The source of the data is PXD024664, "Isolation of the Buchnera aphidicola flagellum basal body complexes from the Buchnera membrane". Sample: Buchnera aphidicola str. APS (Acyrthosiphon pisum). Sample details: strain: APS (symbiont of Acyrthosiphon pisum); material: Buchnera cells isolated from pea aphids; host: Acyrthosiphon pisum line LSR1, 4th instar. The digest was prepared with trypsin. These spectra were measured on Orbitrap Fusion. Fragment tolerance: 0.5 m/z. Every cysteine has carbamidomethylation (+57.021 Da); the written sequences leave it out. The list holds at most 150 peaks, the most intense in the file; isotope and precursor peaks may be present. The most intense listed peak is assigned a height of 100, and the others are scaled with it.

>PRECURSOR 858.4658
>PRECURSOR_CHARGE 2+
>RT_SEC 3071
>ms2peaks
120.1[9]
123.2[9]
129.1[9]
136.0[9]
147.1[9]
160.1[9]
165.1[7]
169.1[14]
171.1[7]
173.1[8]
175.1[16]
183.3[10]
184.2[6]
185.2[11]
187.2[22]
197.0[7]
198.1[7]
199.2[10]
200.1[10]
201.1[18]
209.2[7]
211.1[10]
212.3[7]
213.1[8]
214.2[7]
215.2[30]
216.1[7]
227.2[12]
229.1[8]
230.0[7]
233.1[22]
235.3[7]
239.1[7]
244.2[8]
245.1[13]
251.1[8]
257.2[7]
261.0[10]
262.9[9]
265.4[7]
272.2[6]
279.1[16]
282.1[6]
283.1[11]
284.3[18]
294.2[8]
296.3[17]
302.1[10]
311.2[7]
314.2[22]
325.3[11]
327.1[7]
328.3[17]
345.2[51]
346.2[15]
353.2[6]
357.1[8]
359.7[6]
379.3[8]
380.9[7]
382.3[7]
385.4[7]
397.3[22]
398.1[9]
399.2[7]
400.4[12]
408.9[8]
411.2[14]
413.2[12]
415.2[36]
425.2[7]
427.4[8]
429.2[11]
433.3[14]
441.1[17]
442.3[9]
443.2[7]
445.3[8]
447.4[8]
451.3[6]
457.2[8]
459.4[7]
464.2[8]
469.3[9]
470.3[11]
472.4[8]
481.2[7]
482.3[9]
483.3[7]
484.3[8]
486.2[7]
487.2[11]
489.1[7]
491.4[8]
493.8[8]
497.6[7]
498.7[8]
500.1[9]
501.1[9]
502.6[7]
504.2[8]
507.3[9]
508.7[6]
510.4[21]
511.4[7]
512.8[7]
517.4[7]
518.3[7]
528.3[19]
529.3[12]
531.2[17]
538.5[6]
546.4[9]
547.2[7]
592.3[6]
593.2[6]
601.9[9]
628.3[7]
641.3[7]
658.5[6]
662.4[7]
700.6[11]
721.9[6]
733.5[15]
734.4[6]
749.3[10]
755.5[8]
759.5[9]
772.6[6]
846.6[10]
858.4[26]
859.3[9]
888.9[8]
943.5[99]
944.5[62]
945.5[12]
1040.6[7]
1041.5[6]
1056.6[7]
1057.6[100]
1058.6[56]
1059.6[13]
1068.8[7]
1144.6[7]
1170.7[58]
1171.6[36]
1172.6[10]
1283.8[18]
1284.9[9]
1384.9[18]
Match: MTVTLINPIAMADGLR
Confidence in the match: 99%
Could also be: none in contention
Modified residues: none; Theoretical neutral mass: 1714.9110 Da; Precursor mass error: +3.5 ppm; Matched intensity: 41%; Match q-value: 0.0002; Source protein: Elongation factor Tu (tuf, O31297); Location: 359-374; Order not fixed by the main ion series: M1-T2, A12-D13, G14-L15
Fragment annotation: 175.1 (y1); 215.2 (b2-H2O); 233.1 (b2); 314.2 (b3-H2O); 328.3 (y3-NH3); 345.2 (y3); 415.2 (b4-H2O); 433.3 (b4); 472.4 (y9++); 528.3 (b5-H2O); 531.2 (y5); 546.4 (b5); 641.3 (b6-H2O); 662.4 (y6); 733.5 (y7); 734.4 (y7 iso1); 755.5 (b7-H2O); 846.6 (y8); 943.5 (y9); 944.5 (y9 iso1); 1040.6 (y10-NH3); 1057.6 (y10); 1058.6 (y10 iso1); 1170.7 (y11); 1171.6 (y11 iso1); 1283.8 (y12); 1284.9 (y12 iso1); 1384.9 (y13)